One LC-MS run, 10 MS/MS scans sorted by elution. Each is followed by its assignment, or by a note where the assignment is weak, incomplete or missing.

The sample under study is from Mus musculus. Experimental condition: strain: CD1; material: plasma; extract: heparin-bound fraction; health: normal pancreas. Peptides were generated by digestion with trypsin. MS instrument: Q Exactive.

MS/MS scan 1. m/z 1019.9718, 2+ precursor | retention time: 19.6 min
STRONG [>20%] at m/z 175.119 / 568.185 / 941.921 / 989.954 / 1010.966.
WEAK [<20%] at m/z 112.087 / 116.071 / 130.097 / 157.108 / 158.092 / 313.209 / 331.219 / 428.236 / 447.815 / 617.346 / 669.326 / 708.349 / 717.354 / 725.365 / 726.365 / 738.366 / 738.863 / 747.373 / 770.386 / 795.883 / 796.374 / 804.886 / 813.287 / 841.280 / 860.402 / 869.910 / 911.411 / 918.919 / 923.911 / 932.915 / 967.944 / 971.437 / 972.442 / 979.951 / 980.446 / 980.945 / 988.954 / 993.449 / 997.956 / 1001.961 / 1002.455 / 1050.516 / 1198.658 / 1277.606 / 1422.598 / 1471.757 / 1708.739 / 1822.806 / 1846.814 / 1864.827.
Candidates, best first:
#1 ATEEDGSEQKVPEATNRR + a sodium ion in place of a proton (+21.982 Da) (site open) (40%)
Peak assignments:
- 175.119: y1 +R
- 331.219: y2 +R
- 617.346: y5 +ATN
- 1198.658: y10
- 1471.757: y13 +GSE
- 568.185: b5
- 841.280: b8 +GSE
- 1422.598: b13
- 1864.827: b17
- 932.915: b17(2+)
- 157.108: y1-18
- 158.092: y1-17
- 313.209: y2-18
- 428.236: y3-17
- 1846.814: b17-18
- 923.911: b17-18(2+)
- 813.287: a8
- 1010.966: precursor-18(2+)
- 669.326: PEATNR internal
- 112.087: imm R-17

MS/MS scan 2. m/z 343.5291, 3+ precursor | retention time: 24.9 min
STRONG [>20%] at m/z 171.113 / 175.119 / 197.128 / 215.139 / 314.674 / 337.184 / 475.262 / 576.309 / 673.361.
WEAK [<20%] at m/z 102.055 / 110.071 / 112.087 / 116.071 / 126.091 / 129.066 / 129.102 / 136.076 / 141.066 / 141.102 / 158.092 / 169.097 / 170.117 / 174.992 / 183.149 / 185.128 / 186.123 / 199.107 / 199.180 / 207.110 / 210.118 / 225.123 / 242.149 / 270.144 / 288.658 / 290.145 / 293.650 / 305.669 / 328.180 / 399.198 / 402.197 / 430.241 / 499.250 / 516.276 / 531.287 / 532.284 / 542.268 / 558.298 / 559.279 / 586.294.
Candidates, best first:
#1 ELLPTK(cam)DR (75%)
Peak assignments:
- 175.119: y1 +R
- 290.145: y2 +D
- 475.262: y3 +K(cam)
- 576.309: y4 +T
- 288.658: y4(2+)
- 673.361: y5 +P
- 337.184: y5(2+)
- 158.092: y1-17
- 558.298: y4-18
- 559.279: y4-17
- 328.180: y5-18(2+)
- 225.123: b2-18
- 102.055: a1
- 215.139: a2
- 171.113: PT-28 internal
- 199.107: PT internal
- 402.197: TK(cam)D internal
- 499.250: PTK(cam)D internal
- 112.087: imm R-17

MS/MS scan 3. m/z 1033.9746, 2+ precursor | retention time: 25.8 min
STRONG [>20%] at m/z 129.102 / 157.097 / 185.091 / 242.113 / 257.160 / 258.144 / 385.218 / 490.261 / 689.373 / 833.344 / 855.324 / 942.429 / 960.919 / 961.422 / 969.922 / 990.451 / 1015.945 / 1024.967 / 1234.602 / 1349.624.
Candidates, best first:
#1 SPGSTC(cam)KDHETELLSQQK + a sodium ion in place of a proton (+21.982 Da) (site open) (40%)
Peak assignments:
- 490.261: y4
- 1234.602: y10
- 1349.624: y11 +D
- 990.451: y17(2+)
- 185.091: b2 +SP
- 242.113: b3 +G
- 833.344: b8
- 960.919: b17(2+)
- 129.102: y1-18
- 257.160: y2-18
- 258.144: y2-17
- 385.218: y3-18
- 157.097: a2
- 1024.967: precursor-18(2+)
- 961.422: b17(2+)+i

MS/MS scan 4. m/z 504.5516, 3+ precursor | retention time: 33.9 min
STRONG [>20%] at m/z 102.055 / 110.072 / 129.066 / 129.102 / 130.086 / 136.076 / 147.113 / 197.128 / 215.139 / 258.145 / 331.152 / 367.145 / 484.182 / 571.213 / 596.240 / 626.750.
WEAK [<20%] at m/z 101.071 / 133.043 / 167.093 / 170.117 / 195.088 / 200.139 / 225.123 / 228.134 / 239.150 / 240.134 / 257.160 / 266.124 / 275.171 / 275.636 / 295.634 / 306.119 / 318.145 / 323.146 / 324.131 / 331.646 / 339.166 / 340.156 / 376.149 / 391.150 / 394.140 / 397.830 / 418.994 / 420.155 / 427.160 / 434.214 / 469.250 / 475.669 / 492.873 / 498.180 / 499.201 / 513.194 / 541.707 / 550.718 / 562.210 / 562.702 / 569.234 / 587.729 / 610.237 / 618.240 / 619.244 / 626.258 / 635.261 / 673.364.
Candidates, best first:
#1 EINLQDYEGHQK with a calcium ion in place of two protons (+37.947 Da); the site is not settled (40%)
Peak assignments:
- 147.113: y1 +K
- 275.171: y2 +Q
- 469.250: y4 +GH
- 635.261: y10(2+)
- 619.244: b10(2+)
- 129.102: y1-18
- 130.086: y1-17
- 257.160: y2-18
- 258.145: y2-17
- 569.234: y9-18(2+)
- 626.258: y10-18(2+)
- 626.750: y10-17(2+)
- 225.123: b2-18
- 339.166: b3-18
- 610.237: b10-18(2+)
- 102.055: a1
- 215.139: a2
- 306.119: EGH-18 internal
- 323.146: GHQ internal
- 324.131: EGH internal
- 101.071: imm Q
- 110.072: imm H
- 136.076: imm Y

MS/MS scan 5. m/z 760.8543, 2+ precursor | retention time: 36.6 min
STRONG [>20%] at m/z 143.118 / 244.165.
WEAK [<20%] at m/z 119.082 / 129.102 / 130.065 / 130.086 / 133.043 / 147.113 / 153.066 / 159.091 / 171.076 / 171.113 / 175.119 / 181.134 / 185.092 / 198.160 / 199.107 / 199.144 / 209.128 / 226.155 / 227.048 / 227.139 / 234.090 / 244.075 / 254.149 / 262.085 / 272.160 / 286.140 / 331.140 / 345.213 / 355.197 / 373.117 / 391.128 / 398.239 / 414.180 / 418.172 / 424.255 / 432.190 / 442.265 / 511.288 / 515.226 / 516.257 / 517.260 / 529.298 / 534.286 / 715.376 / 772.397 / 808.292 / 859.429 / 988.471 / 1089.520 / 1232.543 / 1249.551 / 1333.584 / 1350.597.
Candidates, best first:
#1 (cam)-ITC(cam)TESGWSPTPK (85%)
Chemical formula: C65H101N17O23S; Theoretical neutral mass: 1519.6977 Da; Backbone bonds with an ion: 12 of 12; From protein: Complement factor H-related 1 (Cfhr1, Q61406)
Peak assignments:
- 147.113: y1 +K
- 244.165: y2 +P
- 345.213: y3 +T
- 442.265: y4 +P
- 529.298: y5 +S
- 715.376: y6 +W
- 772.397: y7 +G
- 859.429: y8 +S
- 988.471: y9 +E
- 1089.520: y10 +T
- 1249.551: y11 +C(cam)
- 1350.597: y12 +T
- 171.113: b1 +(cam)-I
- 272.160: b2 +T
- 432.190: b3 +C(cam)
- 129.102: y1-18
- 130.086: y1-17
- 226.155: y2-18
- 227.139: y2-17
- 424.255: y4-18
- 511.288: y5-18
- 254.149: b2-18
- 414.180: b3-18
- 515.226: b4-18
- 143.118: a1
- 185.092: SP internal
- 199.107: PT internal
- 234.090: TC(cam)-28 internal
- 244.075: TC(cam)-18 internal
- 262.085: TC(cam) internal
- 286.140: SPT internal
- 331.140: SGW internal
- 373.117: C(cam)TE-18 internal
- 391.128: C(cam)TE internal
- 418.172: SGWS internal
- 133.043: imm C(cam)
- 159.091: imm W

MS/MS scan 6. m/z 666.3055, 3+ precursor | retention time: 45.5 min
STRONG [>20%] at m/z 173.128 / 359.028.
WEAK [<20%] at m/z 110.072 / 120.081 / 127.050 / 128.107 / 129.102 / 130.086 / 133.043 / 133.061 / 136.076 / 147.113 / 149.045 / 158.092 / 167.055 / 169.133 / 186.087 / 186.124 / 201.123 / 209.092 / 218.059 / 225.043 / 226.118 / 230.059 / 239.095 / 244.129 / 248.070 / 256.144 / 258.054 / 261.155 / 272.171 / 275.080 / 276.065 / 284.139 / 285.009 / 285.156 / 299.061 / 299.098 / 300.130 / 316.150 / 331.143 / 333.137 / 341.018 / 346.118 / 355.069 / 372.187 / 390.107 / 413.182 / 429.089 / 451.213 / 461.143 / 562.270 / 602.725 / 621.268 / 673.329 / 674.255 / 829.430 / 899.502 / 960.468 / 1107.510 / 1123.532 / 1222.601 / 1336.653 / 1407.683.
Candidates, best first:
#1 SLDC(cam)NANVYMRPWENK (99%)
Chemical formula: C85H129N25O27S2; Theoretical neutral mass: 1995.8931 Da; Backbone bonds with an ion: 11 of 15; Termini: one end was not made by the enzyme
Peak assignments:
- 147.113: y1 +K
- 261.155: y2 +N
- 673.329: y5 +PWE
- 829.430: y6 +R
- 960.468: y7 +M
- 1123.532: y8 +Y
- 562.270: y8(2+)
- 1222.601: y9 +V
- 1336.653: y10 +N
- 1407.683: y11 +A
- 201.123: b2 +SL
- 316.150: b3 +D
- 129.102: y1-18
- 130.086: y1-17
- 244.129: y2-17
- 372.187: y3-18
- 173.128: a2
- 158.092: NA-28 internal
- 186.087: NA internal
- 248.070: DC(cam)-28 internal
- 256.144: PW-28 internal
- 275.080: C(cam)N internal
- 276.065: DC(cam) internal
- 284.139: PW internal
- 285.156: ANV internal
- 300.130: NAN internal
- 346.118: C(cam)NA internal
- 390.107: DC(cam)N internal
- 413.182: PWE internal
- 451.213: YMR internal
- 461.143: DC(cam)NA internal
- 133.043: imm C(cam)
- 136.076: imm Y

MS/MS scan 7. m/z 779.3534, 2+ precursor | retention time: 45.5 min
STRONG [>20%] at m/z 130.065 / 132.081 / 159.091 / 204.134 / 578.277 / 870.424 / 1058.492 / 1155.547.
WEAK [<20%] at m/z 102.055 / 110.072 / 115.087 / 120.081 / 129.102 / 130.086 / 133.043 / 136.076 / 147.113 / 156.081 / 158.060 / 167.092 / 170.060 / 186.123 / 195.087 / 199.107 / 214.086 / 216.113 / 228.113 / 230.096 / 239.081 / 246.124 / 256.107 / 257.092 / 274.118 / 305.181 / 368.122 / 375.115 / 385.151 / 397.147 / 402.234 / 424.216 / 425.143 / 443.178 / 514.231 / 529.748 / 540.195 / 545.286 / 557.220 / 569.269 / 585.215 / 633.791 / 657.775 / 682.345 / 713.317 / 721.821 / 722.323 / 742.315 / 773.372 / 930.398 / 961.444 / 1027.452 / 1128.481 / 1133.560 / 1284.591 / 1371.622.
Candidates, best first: unassigned

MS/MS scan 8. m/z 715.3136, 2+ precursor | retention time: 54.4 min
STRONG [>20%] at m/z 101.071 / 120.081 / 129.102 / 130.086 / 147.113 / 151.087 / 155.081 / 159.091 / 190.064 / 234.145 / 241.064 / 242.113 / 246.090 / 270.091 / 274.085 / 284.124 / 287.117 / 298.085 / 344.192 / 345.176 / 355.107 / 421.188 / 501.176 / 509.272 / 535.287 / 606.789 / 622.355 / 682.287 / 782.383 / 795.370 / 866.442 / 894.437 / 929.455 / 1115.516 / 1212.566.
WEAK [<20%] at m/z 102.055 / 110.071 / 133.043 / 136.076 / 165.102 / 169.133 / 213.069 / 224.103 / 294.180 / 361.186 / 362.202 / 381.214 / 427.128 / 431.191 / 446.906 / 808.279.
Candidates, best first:
#1 (cam)-C(cam)PGEFC(cam)LFQSK (75%)
Peak assignments:
- 147.113: y1 +K
- 234.145: y2 +S
- 362.202: y3 +Q
- 509.272: y4 +F
- 622.355: y5 +L
- 782.383: y6 +C(cam)
- 929.455: y7 +F
- 1115.516: y9 +GE
- 1212.566: y10 +P
- 606.789: y10(2+)
- 501.176: b4
- 808.279: b6 +FC(cam)
- 129.102: y1-18
- 130.086: y1-17
- 344.192: y3-18
- 345.176: y3-17
- 190.064: a1
- 287.117: a2
- 155.081: PG internal
- 284.124: PGE internal
- 421.188: FC(cam)L internal
- 431.191: PGEF internal
- 101.071: imm Q
- 102.055: imm E
- 120.081: imm F
- 133.043: imm C(cam)

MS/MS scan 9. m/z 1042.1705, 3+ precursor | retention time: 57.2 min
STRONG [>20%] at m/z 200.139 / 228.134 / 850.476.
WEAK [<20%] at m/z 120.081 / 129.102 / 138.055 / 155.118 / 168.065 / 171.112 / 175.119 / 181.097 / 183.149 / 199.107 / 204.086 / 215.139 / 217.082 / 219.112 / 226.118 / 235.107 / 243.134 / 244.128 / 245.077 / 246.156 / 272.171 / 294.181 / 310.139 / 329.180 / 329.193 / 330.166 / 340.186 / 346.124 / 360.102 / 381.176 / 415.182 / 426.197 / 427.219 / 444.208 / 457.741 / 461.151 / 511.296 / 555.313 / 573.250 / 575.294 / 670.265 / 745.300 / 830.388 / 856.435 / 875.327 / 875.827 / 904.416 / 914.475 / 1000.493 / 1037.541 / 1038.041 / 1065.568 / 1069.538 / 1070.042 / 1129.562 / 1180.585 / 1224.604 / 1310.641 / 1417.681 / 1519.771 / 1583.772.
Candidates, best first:
#1 (cam)-GLTDEDGLEPTIDKPLEDSQPLEM(ox)VGPR (70%)
Peak assignments:
- 175.119: y1 +R
- 272.171: y2 +P
- 329.193: y3 +G
- 575.294: y5 +M(ox)V
- 914.475: y8 +PLE
- 457.741: y8(2+)
- 1129.562: y10 +SQ
- 1583.772: y14
- 856.435: y15(2+) +K
- 1069.538: y19(2+)
- 228.134: b2 +(cam)-GL
- 329.180: b3 +T
- 444.208: b4 +D
- 573.250: b5 +E
- 745.300: b7 +DG
- 511.296: y5-64
- 850.476: y8-64
- 1065.568: y10-64
- 1180.585: y11-64
- 1519.771: y14-64
- 1037.541: y19-64(2+)
- 426.197: b4-18
- 670.265: b6-18
- 200.139: a2
- 330.166: LTD internal
- 340.186: LEP internal
- 346.124: TDE internal
- 360.102: DED internal
- 415.182: EDGL internal
- 427.219: PTID internal
- 461.151: TDED internal
- 555.313: PTIDK internal
- 1038.041: y19-64(2+)+i
- 1070.042: y19(2+)+i

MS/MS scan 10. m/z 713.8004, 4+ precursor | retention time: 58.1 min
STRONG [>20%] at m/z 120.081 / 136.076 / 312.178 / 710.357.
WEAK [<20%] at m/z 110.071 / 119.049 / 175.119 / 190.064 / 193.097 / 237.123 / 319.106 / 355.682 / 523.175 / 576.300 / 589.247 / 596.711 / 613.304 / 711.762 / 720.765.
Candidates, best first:
#1 (cam)-C(cam)TDDAHC(cam)QFFTYATGYFPSVDHR (30%)
#2 C(cam)TDDAH(cam)C(cam)QFFTYATGYFPSVDHR (5%)
The fragments leave the site open.
Peak assignments under the best match:
- 175.119: y1 +R
- 312.178: y2 +H
- 613.304: y5 +SVD
- 710.357: y6 +P
- 355.682: y6(2+)
- 319.106: b2 +(cam)-C(cam)T
- 523.175: b8(2+)
- 596.711: b9(2+) +F
- 720.765: b11(2+) +FT
- 711.762: b11-18(2+)
- 190.064: a1
- 110.071: imm H
- 120.081: imm F
- 136.076: imm Y